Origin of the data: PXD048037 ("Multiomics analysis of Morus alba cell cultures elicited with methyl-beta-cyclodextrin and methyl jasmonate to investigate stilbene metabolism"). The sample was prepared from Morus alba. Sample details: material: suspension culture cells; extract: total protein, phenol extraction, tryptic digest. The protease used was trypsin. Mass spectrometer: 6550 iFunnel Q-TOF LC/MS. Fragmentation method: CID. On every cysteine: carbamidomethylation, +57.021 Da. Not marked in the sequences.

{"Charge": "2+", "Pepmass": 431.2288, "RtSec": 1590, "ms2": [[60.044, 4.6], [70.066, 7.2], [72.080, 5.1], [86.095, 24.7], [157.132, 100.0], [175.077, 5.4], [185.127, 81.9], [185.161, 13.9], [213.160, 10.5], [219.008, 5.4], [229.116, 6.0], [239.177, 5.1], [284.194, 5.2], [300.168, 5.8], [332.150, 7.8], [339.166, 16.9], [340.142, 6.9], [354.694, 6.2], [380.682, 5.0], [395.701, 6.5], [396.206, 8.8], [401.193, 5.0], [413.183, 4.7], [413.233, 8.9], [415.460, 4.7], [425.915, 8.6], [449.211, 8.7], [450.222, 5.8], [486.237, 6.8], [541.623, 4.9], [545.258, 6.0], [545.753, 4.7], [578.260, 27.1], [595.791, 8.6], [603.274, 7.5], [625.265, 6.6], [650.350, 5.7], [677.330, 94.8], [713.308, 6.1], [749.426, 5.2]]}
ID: ALVEMNGK (favoured)
Measured neutral mass: 860.443 Da
Fragment matches: imm(V) = 72.080, imm(L/I) = 86.095, a2+ = 157.132, b2+ = 185.127, int LV-CO = 185.161, int LV = 213.160, int VE = 229.116, b3+ = 284.194, y6++ = 339.166, y7++ = 395.701, b4+ = 413.233, y4+ = 449.211, y5+ = 578.260, y6+ = 677.330